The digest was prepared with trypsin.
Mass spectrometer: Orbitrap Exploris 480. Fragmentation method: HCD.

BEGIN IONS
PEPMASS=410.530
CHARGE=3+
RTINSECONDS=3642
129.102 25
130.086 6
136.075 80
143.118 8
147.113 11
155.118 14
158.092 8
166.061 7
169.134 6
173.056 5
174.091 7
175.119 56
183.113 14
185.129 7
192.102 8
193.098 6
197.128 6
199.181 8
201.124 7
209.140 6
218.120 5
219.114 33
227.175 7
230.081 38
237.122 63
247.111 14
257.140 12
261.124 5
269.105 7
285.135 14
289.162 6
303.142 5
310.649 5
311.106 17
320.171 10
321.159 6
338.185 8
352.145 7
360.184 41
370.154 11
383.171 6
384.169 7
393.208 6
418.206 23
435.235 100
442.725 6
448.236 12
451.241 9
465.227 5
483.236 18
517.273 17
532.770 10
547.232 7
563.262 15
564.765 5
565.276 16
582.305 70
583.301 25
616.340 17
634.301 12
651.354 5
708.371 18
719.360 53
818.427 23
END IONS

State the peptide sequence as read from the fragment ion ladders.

From precursor m/z 410.530 and charge 3+, the neutral mass comes to 1228.568 Da.

y series read C-terminus first; origin at water plus a proton (19.018):
y1 175.119: +156.101 = R
y2 338.185: +163.066 = Y
y3 435.235: +97.050 = P
y4 582.305: +147.070 = F
y5 719.360: +137.055 = H
y6 818.427: +99.067 = V
The gap from the last y ion to the whole peptide (MH+) is 411.15, which corresponds to residues not identified by this step

Result: [411.15 Da]VHFPYR, incomplete where a mass is shown.

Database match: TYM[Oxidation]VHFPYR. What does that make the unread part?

411.15 Da is TYM[Oxidation], whose residues add up to 411.146.
The whole peptide comes to 1228.570 Da, against 1228.568 measured.

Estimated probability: 0.99
Peak labels: 175.119 -> y1, 338.185 -> y2, 435.235 -> y3, 218.120 -> y3^2, 582.305 -> y4, 719.360 -> y5, 360.184 -> y5^2, 818.427 -> y6, 483.236 -> y7^2, 564.765 -> y8^2, 158.092 -> y1-NH3, 320.171 -> y2-H2O, 321.159 -> y2-NH3, 418.206 -> y3-NH3, 565.276 -> y4-NH3, 451.241 -> y7-CH4SO^2, 532.770 -> y8-CH4SO^2, 247.111 -> b2-H2O, 237.122 -> a2, 257.140 -> internal HF-CO, 261.124 -> internal PY, 285.135 -> internal HF, 311.106 -> internal YM[Oxidation], 384.169 -> internal M[Oxidation]VH, 547.232 -> internal YM[Oxidation]VH, 136.075 -> Y immonium